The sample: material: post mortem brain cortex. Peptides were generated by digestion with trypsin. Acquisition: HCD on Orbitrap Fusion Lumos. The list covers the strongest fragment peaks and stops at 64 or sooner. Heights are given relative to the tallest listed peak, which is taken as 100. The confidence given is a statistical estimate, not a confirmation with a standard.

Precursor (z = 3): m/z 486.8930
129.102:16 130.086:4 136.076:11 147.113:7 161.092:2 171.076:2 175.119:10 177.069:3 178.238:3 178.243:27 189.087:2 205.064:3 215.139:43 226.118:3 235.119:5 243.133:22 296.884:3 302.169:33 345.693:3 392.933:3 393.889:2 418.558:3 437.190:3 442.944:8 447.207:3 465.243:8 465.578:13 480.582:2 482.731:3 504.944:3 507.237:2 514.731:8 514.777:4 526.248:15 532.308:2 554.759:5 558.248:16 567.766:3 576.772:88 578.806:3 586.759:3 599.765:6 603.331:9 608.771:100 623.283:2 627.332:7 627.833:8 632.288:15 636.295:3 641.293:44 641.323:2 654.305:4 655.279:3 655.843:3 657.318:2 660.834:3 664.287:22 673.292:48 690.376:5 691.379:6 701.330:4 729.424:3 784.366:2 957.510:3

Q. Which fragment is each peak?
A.
  175.12 y1
  603.33 y5
  302.17 y5 2+
  514.73 y8 2+
  558.25 y9 2+
  608.77 y10 2+
  673.29 y11 2+
  243.13 b2
  701.33 y6-NH3
  482.73 y8-CH4SO 2+
  526.25 y9-CH4SO 2+
  576.77 y10-CH4SO 2+
  599.77 y10-H2O 2+
  641.29 y11-CH4SO 2+
  664.29 y11-H2O 2+
  215.14 a2
  161.09 int TS-CO
  171.08 int TS-H2O
  189.09 int TS
  136.08 immonium Y

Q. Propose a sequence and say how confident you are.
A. IETSYM(+15.99)DGTNRR [very high]

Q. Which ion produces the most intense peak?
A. The ion y10 2+ accounts for m/z 608.771: the last 10 residues (TSYMDGTNRR), charge 2+.

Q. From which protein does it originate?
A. Nidogen-1 (NID1, P14543), residues 1090 to 1101.

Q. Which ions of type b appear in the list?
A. b2.

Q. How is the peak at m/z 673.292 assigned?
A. mz=673.292; ion=y11 2+; description=the last 11 residues (ETSYMDGTNRR), charge 2+